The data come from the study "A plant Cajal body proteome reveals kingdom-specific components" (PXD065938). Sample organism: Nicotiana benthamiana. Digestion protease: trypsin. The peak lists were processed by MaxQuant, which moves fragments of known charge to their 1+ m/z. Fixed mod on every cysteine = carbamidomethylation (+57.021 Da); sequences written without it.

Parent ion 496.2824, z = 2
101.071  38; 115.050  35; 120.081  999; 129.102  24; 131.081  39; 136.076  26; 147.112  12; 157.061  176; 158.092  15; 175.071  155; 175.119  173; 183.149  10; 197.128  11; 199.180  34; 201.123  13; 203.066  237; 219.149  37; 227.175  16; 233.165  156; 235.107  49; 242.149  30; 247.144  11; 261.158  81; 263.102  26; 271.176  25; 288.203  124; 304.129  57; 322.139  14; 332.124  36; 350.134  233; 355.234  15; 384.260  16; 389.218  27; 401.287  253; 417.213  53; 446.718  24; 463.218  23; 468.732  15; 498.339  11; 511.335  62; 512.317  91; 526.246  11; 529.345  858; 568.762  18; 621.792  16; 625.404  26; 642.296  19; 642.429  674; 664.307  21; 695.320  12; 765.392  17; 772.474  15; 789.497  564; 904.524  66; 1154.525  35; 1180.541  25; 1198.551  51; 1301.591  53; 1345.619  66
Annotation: {"y1": 175.119, "y2": 288.203, "y3": 401.287, "y4": 529.345, "y5": 642.429, "y6": 789.497, "y7": 904.524, "b2": 203.066, "b3": 350.134, "b4": 463.218, "y1-NH3": 158.092, "y2-NH3": 271.176, "y3-NH3": 384.260, "y4-H2O": 511.335, "y4-NH3": 512.317, "y5-NH3": 625.404, "y6-NH3": 772.474, "b3-H2O": 332.124, "a2": 175.071, "a3": 322.139, "internal-LL-CO": 199.180, "internal-LL": 227.175, "internal-FL-CO": 233.165, "internal-DF-CO": 235.107, "internal-LQ": 242.149, "internal-FL": 261.158, "internal-DF": 263.102, "internal-LQL": 355.234, "internal-FLQ": 389.218, "Q immonium": 101.071, "F immonium": 120.081}
Rank 1: SDFLQLLR
Chance of being right: 0.99
Modified residues: none; Chemical formula: C45H74N12O13; Monoisotopic mass: 990.5498 Da; Precursor error: +0.4 ppm; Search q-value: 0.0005; Neutral mass: 990.550 Da